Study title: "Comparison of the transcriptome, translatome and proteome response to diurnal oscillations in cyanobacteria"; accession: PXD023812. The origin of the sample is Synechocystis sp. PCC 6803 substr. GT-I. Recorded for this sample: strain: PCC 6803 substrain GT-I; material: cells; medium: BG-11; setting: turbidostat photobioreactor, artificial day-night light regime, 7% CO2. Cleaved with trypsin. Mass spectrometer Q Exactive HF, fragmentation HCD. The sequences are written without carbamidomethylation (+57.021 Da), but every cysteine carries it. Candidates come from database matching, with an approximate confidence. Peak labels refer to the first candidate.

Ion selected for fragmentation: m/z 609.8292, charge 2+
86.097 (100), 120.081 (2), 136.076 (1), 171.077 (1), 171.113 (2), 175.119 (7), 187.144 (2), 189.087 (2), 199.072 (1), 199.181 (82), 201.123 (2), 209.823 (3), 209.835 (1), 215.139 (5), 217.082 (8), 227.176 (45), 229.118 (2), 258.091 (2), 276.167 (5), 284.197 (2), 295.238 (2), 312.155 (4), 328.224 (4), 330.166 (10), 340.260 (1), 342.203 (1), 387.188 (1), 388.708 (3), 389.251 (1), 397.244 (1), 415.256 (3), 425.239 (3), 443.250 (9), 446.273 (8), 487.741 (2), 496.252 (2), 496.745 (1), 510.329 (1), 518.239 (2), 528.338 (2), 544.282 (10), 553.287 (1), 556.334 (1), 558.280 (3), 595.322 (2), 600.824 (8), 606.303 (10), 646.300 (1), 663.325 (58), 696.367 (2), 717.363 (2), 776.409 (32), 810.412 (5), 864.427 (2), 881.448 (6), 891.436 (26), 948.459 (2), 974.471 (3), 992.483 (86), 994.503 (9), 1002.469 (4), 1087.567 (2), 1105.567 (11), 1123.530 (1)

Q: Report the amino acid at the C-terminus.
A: R, arginine.

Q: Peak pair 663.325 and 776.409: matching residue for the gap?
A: The difference is 113.084, which corresponds to leucine or isoleucine (L/I), residue mass 113.084.

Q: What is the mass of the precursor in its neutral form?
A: Neutral mass: 1217.644 Da; formula: (m/z − 1.00728) × 2.

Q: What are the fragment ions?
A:
175.119,y1+
276.167,y2+
389.251,y3+
446.273,y4+
606.303,y5+
663.325,y6+
776.409,y7+
388.708,y7++
891.436,y8+
992.483,y9+
496.745,y9++
1105.567,y10+
553.287,y10++
227.176,b2+
328.224,b3+
443.250,b4+
556.334,b5+
646.300,y6-NH3+
974.471,y9-H2O+
487.741,y9-H2O++
544.282,y10-H2O++
425.239,b4-H2O+
199.181,a2+
415.256,a4+
528.338,a5+
600.824,parent-H2O++
171.113,int LG
187.144,int LT-CO
189.087,int TD-CO
199.072,int TD-H2O
201.123,int DL-CO
215.139,int LT
217.082,int TD
229.118,int DL
312.155,int LTD-H2O
330.166,int LTD
387.188,int TDLG
86.097,imm L/I

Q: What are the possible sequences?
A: ILTDLGCGLTR (prob. 99%)

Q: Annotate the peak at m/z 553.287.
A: You are looking at y10++ at m/z 553.287, which corresponds to the last 10 residues (LTDLGCGLTR), charge 2+.

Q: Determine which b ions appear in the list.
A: b2, b3, b4 and b5.